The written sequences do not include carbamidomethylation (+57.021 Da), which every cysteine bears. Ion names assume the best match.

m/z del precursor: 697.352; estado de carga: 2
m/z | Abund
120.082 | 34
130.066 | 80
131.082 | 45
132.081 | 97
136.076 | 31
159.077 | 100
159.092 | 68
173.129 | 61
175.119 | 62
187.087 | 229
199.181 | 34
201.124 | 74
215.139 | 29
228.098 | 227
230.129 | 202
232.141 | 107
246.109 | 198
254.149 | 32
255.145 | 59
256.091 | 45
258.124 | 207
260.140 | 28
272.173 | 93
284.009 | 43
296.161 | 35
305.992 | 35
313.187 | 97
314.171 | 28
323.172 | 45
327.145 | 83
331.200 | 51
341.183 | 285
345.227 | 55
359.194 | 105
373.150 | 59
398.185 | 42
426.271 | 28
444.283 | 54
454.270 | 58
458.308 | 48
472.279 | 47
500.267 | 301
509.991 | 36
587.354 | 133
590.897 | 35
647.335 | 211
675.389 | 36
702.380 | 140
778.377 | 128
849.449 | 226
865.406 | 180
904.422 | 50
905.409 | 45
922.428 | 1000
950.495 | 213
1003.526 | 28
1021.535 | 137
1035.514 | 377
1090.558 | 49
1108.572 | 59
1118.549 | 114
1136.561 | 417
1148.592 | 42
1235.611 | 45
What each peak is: y1 175.119, y2 272.173, y4 500.267, y5 647.335, y6 778.377, y7 865.406, y8 922.428, y9 1035.514, y10 1148.592, b2 159.077, b3 246.109, b4 359.194, b5 472.279, y2-NH3 255.145, y8-H2O 904.422, y8-NH3 905.409, b3-H2O 228.098, b4-H2O 341.183, b5-H2O 454.270, a2 131.082, a4 331.200, a5 444.283, internal SL-CO 173.129, internal SL 201.124, immonium F 120.082
Likeliest peptide: SASLLGSMFPMPR, high
Molecular formula: C61H100N16O17S2; Share of listed intensity explained: 53%; Backbone bonds with an ion: 10 of 12; Protein's organism: Homo sapiens

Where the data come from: The biological material was derived from Homo sapiens. Precursors were fragmented using HCD.